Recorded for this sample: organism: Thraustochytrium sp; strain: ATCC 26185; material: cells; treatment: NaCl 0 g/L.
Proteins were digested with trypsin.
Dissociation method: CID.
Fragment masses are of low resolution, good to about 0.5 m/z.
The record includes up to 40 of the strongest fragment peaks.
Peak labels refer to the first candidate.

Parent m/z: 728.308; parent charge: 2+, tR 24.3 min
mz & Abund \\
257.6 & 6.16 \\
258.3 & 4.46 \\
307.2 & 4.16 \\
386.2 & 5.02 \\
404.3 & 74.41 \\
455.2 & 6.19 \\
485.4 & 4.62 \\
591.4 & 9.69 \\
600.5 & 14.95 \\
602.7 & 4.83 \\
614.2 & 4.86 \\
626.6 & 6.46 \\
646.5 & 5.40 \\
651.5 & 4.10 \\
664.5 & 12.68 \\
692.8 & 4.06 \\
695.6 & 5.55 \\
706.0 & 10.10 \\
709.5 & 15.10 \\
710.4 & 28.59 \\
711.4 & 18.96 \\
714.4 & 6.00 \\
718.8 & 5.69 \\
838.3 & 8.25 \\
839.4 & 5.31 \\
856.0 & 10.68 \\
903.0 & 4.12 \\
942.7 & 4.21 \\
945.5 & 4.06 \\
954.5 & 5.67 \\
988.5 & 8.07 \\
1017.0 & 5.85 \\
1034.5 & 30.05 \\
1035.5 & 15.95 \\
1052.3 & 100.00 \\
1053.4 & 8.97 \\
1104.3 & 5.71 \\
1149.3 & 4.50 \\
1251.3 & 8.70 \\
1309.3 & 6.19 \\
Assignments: 307.2 (y2); 404.3 (y3); 600.5 (y5); 714.4 (y6); 838.3 (b7-H2O); 839.4 (b7-H2O iso1); 856.0 (b7); 1052.3 (b9); 1053.4 (b9 iso1); 1104.3 (y9); 1149.3 (b10); 1251.3 (y10); 1309.3 (b11)
Likeliest peptide: GM[+15.9949]FC[+57.0215]ETNPVPC[+57.0215]K 0.99
Elemental formula: C60H94N16O20S3 | Theoretical neutral mass: 1454.5992 Da | Explained intensity: 52% | Neutral mass: 1454.601 Da | Stretches of unproven order: G1-M2, C4-T6, P8-V9